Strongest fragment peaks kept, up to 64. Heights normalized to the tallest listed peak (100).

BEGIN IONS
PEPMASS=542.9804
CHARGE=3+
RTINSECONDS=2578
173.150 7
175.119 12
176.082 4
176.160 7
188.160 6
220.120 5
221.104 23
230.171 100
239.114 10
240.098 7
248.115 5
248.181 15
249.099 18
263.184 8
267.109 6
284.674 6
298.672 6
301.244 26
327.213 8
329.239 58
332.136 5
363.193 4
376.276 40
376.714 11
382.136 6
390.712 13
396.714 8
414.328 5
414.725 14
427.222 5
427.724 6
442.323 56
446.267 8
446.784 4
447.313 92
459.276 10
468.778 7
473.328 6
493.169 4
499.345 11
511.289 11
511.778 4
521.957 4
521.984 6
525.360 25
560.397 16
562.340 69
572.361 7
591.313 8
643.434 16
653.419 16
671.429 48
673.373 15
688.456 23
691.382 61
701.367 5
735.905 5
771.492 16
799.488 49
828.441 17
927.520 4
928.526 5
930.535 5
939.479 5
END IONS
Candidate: [+229.1629]-VLTQQHEDAK[+229.1629] (near certain, 99%)
Mods: a TMT 6/10/11-plex tag on the N-terminus and a TMT 6/10/11-plex tag on K10 | Molecular formula: C65[13C]8H121N17[15N]2O22 | Calculated mass: 1625.9143 Da | Precursor mass error: +3.1 ppm | Share of listed intensity explained: 71% | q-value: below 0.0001 | Species: Mus musculus | Precursor neutral mass: 1625.919 Da | Order taken from the database: T3-Q4
Interpreted peaks:
m/z 230.17: whole tag
m/z 447.31: y2
m/z 562.34: y3
m/z 691.38: y4
m/z 329.24: b1
m/z 442.32: b2
m/z 799.49: b5
m/z 671.43: b4
m/z 376.28: y1
m/z 301.24: a1
m/z 525.36: b3-18
m/z 249.10: int(HE-18)
m/z 828.44: y5
m/z 771.49: a5
m/z 653.42: b4-18
m/z 643.43: a4
m/z 673.37: y4-18
m/z 414.73: y5(2+)
m/z 239.11: int(HE-28)
m/z 468.78: b6(2+)
m/z 267.11: int(HE)
m/z 382.14: int(HED)
m/z 414.33: a2
m/z 939.48: y6-17

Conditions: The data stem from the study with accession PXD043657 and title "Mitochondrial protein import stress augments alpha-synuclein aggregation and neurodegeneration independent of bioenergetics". Sampled organism(s): Mus musculus. Enzyme used for proteolysis: trypsin. The instrument was Orbitrap Fusion Lumos.